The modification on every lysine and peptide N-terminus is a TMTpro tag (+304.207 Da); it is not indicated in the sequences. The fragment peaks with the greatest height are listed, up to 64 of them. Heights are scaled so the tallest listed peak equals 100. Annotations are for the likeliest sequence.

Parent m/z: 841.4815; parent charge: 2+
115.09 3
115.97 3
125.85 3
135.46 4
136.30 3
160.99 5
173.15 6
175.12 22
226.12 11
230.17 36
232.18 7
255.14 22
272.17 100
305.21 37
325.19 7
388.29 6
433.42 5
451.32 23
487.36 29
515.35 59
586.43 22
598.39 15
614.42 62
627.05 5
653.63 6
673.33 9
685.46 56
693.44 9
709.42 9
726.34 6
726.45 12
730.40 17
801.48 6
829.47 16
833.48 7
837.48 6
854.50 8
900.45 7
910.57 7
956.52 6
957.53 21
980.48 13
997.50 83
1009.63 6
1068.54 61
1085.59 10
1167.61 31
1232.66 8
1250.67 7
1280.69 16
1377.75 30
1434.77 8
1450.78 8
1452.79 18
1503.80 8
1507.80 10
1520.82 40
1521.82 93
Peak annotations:
175.12  y(1)
272.17  y(2)
673.33  y(7)
900.45  y(9)
997.50  y(10)
1068.54  y(11)
1167.61  y(12)
1280.69  y(13)
515.35  b(2)
614.42  b(3)
685.46  b(4)
910.57  b(6)
1009.63  b(7)
255.14  y(2)-NH3
980.48  y(10)-NH3
487.36  a(2)
586.43  a(3)
226.12  int(PQ)
325.19  int(PQV)
305.21  cleaved tag
Possible peptides:
1. PLVAPQVGGGTEPR (99%)
Elemental formula: C68[13C]7H125N19[15N]2O22; Precursor error: +0.1 ppm; Matched intensity: 57%; Cleavages seen: 9 of 13; Organism: Mus musculus; Precursor neutral mass: 1680.948 Da

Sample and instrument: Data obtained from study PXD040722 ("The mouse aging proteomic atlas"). The sample was obtained from Mus musculus. Experimental condition: strain: C57BL/6J; genotype: wild type; mixed in run: ages 6, 15, 24 and 30 months. Protease for the digest: trypsin. The measurements were made on Orbitrap Fusion Lumos.